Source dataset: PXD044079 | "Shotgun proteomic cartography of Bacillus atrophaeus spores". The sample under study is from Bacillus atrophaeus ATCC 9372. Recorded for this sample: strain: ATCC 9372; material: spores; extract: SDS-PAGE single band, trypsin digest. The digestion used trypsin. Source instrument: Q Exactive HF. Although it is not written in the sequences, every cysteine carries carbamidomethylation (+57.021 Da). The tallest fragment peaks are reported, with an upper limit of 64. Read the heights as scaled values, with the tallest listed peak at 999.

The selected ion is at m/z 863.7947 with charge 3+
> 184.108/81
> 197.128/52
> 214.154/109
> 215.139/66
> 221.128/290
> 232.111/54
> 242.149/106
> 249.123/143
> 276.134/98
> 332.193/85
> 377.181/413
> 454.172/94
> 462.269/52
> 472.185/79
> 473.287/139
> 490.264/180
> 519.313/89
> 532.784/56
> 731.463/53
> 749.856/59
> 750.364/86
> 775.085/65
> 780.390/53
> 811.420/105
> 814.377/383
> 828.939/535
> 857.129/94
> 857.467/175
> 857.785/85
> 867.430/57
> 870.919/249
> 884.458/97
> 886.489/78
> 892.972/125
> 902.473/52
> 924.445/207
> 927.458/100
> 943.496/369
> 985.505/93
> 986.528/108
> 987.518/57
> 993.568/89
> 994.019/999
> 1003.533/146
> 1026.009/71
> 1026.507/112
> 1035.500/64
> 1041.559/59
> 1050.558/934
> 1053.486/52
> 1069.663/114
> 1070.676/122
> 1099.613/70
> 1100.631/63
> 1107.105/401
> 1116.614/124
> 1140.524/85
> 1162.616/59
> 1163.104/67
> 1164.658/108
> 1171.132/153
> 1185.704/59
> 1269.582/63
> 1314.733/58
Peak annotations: {"197.128": "IT-H2O internal", "214.154": "QI-CO internal", "215.139": "IT internal", "221.128": "a2", "242.149": "QI internal", "249.123": "b2", "276.134": "FQ internal", "377.181": "b3", "462.269": "a4", "473.287": "y4", "490.264": "b4", "828.939": "y14(2+)", "857.785": "precursor-H2O(3+)", "884.458": "y15-NH3(2+)", "892.972": "y15(2+)", "943.496": "y16(2+)", "985.505": "y17-NH3(2+)", "994.019": "y17(2+)", "1041.559": "y18-H2O(2+)", "1050.558": "y18(2+)", "1107.105": "y19(2+)", "1162.616": "y20-NH3(2+)", "1171.132": "y20(2+)"}
Suggested sequence: TFQIITTQPELMVETIRDQLGR
Conf.: 90%
Lower-ranked matches: nothing close
Intensity explained: 58%
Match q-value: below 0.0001
Measured neutral mass: 2588.362 Da